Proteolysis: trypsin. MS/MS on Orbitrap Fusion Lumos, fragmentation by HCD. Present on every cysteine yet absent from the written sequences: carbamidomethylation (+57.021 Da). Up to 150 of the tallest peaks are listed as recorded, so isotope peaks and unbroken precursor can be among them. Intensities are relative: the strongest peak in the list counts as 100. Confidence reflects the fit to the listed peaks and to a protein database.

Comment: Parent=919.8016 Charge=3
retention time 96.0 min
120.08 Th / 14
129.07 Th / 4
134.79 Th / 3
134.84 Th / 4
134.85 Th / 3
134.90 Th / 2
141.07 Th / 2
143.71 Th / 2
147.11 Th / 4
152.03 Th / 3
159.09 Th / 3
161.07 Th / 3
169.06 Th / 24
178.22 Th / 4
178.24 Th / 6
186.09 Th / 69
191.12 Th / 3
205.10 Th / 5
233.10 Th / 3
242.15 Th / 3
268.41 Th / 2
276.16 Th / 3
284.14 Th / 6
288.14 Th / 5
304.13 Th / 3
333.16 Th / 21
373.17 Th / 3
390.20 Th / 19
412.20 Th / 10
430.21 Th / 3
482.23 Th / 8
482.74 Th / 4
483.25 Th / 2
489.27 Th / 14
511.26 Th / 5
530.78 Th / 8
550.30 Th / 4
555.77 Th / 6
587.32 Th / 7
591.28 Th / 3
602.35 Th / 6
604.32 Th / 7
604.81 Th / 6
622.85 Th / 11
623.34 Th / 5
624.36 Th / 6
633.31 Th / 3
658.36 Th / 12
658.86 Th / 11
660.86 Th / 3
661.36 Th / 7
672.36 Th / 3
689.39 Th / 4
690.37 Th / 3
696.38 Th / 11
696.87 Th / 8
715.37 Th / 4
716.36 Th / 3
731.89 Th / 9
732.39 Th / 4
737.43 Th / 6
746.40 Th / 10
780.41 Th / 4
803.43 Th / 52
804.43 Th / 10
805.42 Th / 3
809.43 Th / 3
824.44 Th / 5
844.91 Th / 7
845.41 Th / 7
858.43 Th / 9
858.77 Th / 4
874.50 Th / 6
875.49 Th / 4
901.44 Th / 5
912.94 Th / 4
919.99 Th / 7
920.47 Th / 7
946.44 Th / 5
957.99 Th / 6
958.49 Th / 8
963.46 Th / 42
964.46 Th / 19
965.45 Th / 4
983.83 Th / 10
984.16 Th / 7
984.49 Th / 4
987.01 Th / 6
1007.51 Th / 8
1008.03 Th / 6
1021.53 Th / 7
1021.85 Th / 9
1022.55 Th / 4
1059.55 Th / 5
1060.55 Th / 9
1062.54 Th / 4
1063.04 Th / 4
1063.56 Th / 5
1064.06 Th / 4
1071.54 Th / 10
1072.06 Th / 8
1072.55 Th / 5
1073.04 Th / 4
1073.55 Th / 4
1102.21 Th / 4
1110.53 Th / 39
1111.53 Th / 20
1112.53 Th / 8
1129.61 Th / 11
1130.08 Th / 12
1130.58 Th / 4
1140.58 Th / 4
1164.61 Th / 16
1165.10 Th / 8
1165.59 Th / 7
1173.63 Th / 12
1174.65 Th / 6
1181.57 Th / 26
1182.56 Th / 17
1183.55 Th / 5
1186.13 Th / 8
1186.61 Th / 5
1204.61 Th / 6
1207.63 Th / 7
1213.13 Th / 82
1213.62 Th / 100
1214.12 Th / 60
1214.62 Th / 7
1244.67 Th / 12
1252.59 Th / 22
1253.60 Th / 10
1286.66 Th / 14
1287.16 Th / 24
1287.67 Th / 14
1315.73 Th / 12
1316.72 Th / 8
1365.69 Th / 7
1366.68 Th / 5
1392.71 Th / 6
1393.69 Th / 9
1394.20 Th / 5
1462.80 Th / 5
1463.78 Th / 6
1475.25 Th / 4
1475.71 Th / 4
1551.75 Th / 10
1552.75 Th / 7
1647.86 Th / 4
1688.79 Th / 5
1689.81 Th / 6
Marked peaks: 120.08 imm(F), 147.11 y1, 159.09 imm(W), 169.06 b2-NH3, 186.09 b2, 276.16 y2, 284.14 internal-PW, 333.16 b3, 373.17 y3-NH3, 390.20 y3, 412.20 b4-H2O, 430.21 b4, 482.23 y9^2+, 482.74 y9^2+ M+1, 489.27 y4, 511.26 internal-PWQV, 555.77 y10^2+, 591.28 y11^2+, 602.35 y5, 623.34 b11-H2O^2+, 672.36 y6-NH3, 689.39 y6, 696.87 b12^2+, 737.43 internal-PWQVLL, 746.40 y7, 780.41 b14-NH3^2+, 803.43 y8, 804.43 y8 M+1, 805.42 y8 M+2, 824.44 b15^2+, 844.91 y16^2+, 845.41 y16^2+ M+1, 901.44 y17^2+, 946.44 y9-NH3, 957.99 y18^2+, 958.49 y18^2+ M+1, 963.46 y9, 964.46 y9 M+1, 1007.51 y19^2+, 1062.54 y20-H2O^2+, 1063.04 y20-H2O^2+ M+1, 1071.54 y20^2+, 1110.53 y10, 1111.53 y10 M+1, 1112.53 y10 M+2, 1164.61 y21^2+, 1181.57 y11, 1182.56 y11 M+1, 1183.55 y11 M+2, 1204.61 y22-NH3^2+, 1213.13 y22^2+, 1213.62 y22^2+ M+1, 1214.12 y22^2+ M+2, 1214.62 y22^2+ M+3, 1252.59 y12, 1253.60 y12 M+1, 1286.66 y23^2+, 1287.16 y23^2+ M+1, 1287.67 y23^2+ M+2, 1365.69 y13, 1366.68 y13 M+1, 1392.71 b12, 1551.75 y15, 1552.75 y15 M+1, 1647.86 b15, 1688.79 y16
Interpretation: GQFPWQVLLHGEIAAFCGGSIVNEK
Confidence: very strong, 99%
Modified residues: only the fixed ones
Molecular formula: C126H189N33O35S
Monoisotopic mass: 2756.3745 Da
Mass error: +3.1 ppm
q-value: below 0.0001
Order taken from the database: G1-Q2, G11-E12